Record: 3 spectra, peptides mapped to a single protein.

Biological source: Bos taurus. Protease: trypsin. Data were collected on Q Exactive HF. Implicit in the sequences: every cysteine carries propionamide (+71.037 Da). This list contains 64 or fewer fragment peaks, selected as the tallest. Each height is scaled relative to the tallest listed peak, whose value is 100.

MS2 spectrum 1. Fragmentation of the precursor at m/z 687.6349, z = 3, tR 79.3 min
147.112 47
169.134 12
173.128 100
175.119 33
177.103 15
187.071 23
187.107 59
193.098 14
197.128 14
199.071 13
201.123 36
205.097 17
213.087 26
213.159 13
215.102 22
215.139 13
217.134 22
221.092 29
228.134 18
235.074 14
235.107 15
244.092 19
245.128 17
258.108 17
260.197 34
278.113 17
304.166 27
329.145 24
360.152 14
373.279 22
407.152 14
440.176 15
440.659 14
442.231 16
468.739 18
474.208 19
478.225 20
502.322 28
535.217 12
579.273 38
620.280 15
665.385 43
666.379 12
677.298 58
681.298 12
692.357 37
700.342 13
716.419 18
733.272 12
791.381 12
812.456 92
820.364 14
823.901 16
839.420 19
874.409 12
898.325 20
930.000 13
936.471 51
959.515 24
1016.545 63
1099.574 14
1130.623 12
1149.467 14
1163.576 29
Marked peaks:
m/z 147.112: y1
m/z 260.197: y2
m/z 373.279: y3
m/z 502.322: y4
m/z 665.385: y5
m/z 812.456: y6
m/z 959.515: y7
m/z 1016.545: y8
m/z 1163.576: y9
m/z 221.092: b2
m/z 278.113: b3
m/z 407.152: b4
m/z 535.217: b6
m/z 898.325: b9
m/z 1099.574: y9-CH4SO
m/z 733.272: b8-H2O
m/z 193.098: a2
m/z 244.092: int(GGE)
m/z 258.108: int(EGA)
Ranked matches:
1. YGGEGAESM(ox)M(ox)GFFYELLK (0.99)

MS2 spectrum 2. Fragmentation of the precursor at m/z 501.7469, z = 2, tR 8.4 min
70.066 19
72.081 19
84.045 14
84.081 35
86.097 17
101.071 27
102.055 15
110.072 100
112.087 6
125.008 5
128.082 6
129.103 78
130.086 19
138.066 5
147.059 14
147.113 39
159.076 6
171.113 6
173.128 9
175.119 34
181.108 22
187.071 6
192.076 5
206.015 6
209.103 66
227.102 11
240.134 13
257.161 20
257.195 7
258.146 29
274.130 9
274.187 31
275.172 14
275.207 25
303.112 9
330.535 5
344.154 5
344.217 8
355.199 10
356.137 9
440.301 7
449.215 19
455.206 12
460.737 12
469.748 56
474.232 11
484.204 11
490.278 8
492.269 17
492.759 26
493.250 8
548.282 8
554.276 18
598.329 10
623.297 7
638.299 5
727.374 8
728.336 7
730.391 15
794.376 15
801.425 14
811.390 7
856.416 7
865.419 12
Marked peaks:
m/z 147.113: y1
m/z 275.172: y2
m/z 449.215: y3
m/z 548.282: y4
m/z 794.376: y6
m/z 865.419: y7
m/z 209.103: b2
m/z 356.137: b3
m/z 455.206: b4
m/z 554.276: b5
m/z 728.336: b6
m/z 129.103: y1-H2O
m/z 130.086: y1-NH3
m/z 257.161: y2-H2O
m/z 258.146: y2-NH3
m/z 730.391: y6-CH4SO
m/z 801.425: y7-CH4SO
m/z 490.278: b5-CH4SO
m/z 181.108: a2
m/z 469.748: p-CH4SO++
m/z 72.081: imm. V
m/z 84.045: imm. Q-NH3
m/z 84.081: imm. K-NH3
m/z 101.071: imm. Q
m/z 110.072: imm. H
Ranked matches:
1. HAM(ox)VVCQK (0.99)

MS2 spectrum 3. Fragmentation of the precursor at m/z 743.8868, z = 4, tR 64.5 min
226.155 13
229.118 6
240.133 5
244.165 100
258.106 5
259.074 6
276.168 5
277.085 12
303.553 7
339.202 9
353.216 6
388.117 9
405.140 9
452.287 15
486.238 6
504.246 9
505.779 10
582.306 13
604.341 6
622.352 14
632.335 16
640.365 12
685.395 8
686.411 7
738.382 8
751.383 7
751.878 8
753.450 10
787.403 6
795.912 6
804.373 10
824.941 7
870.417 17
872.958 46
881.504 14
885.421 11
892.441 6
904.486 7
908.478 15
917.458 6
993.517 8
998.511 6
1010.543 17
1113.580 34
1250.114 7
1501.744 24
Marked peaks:
m/z 244.165: y2
m/z 804.373: y8
m/z 917.458: y9
m/z 1113.580: y11
m/z 795.912: y15++
m/z 872.958: y17++
m/z 582.306: y17+++
m/z 908.478: y18++
m/z 353.216: b4
m/z 452.287: b5
m/z 640.365: b7
m/z 753.450: b8
m/z 881.504: b9
m/z 1010.543: b10
m/z 226.155: y2-H2O
m/z 998.511: y10-H2O
m/z 787.403: y15-NH3++
m/z 622.352: b7-H2O
m/z 993.517: b10-NH3
m/z 240.133: int(PAA)
m/z 258.106: int(QE)
m/z 259.074: int(EM(ox)-H2O)
m/z 276.168: int(FK)
m/z 277.085: int(EM(ox))
m/z 339.202: int(PAAV)
m/z 405.140: int(QEM(ox))
m/z 504.246: int(PGTTF)
Ranked matches:
1. LPAAVSTLQEM(ox)APGTTFKPVIGDSSVDPK (0.98)

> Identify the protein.
2-oxoadipate dehydrogenase complex component E1 (DHTKD1, A0A3Q1M6S6).

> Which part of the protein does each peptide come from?
YGGEGAESMMGFFYELLK (191-208), HAMVVCQK (606-613), LPAAVSTLQEMAPGTTFKPVIGDSSVDPK (773-801).

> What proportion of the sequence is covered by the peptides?
Covered residues: 55/921 (6%).